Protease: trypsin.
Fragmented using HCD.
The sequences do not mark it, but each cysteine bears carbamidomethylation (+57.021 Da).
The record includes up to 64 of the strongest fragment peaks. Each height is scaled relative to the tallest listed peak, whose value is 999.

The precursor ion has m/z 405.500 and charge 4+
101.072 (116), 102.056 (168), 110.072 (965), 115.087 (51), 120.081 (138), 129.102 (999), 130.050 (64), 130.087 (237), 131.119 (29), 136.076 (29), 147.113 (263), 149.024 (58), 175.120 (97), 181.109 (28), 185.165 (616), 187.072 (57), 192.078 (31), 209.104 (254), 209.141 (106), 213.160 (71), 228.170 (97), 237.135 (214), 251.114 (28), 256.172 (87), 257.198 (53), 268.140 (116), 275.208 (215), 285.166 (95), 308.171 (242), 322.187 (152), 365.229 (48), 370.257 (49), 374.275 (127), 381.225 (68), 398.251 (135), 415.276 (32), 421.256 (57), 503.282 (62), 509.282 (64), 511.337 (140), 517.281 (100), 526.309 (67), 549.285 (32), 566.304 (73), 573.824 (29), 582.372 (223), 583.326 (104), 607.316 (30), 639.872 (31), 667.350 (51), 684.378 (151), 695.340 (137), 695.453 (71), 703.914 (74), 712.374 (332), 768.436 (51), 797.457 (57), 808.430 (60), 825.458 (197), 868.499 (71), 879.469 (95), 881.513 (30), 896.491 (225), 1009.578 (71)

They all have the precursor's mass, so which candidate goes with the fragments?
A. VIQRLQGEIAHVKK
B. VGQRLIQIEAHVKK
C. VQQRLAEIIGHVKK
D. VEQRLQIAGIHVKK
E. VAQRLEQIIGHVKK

VIQRLQGEIAHVKK, listed as A. b and y ions matched in the spectrum: 12 for A, 7 for B, 7 for C, 5 for D and 7 for E.

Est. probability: 99%
Fragment assignments: imm. Q at 101.072 | imm. E at 102.056 | imm. H at 110.072 | y1-H2O at 129.102 | y1-NH3 at 130.087 | y1 at 147.113 | a2 at 185.165 | b2 at 213.160 | y4++ at 256.172 | y2-H2O at 257.198 | y2 at 275.208 | int(AHV) at 308.171 | int(IAH) at 322.187 | int(HVK) at 365.229 | y3 at 374.275 | b7++ at 398.251 | int(IAHV) at 421.256 | y4 at 511.337 | int(QRLQ) at 526.309 | y5 at 582.372 | y6 at 695.453 | y12++ at 703.914 | y8 at 881.513 | y9 at 1009.578